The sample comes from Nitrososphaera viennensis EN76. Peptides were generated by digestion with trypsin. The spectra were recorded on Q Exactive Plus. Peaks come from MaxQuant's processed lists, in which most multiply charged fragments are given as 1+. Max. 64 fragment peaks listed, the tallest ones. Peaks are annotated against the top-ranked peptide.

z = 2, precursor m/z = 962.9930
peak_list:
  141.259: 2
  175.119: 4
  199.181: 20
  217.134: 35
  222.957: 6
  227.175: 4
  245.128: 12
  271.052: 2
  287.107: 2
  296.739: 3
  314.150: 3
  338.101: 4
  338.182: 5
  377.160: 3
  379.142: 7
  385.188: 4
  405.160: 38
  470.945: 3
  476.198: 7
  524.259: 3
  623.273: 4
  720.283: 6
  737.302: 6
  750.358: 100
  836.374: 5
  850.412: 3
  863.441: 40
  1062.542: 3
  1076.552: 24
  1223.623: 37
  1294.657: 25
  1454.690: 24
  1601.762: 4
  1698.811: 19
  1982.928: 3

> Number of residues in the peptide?
The peptide is 15 residues long.

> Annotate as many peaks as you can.
175.12 (y1), 199.18 (a2), 217.13 (internal-PF-CO), 227.18 (b2), 245.13 (internal-PF), 338.18 (y2), 379.14 (internal-FC[+57.0215]A), 405.16 (internal-PFC[+57.0215]), 476.20 (internal-PFC[+57.0215]A), 524.26 (y3), 737.30 (internal-PFC[+57.0215]AFN), 750.36 (y5), 863.44 (y6), 1062.54 (b9), 1076.55 (y8), 1223.62 (y9), 1294.66 (y10), 1454.69 (y11), 1601.76 (y12), 1698.81 (y13)

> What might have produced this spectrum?
IIPFC[+57.0215]AFNVIPEWYR (99%)

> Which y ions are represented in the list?
y1, y2, y3, y5, y6, y8, y9, y10, y11, y12 and y13.

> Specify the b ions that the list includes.
b2 and b9.

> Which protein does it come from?
Radical SAM domain protein (NVIE_007540, A0A060HP57), residues 483 to 497.

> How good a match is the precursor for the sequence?
Expected m/z 962.9926; deviation +0.5 ppm.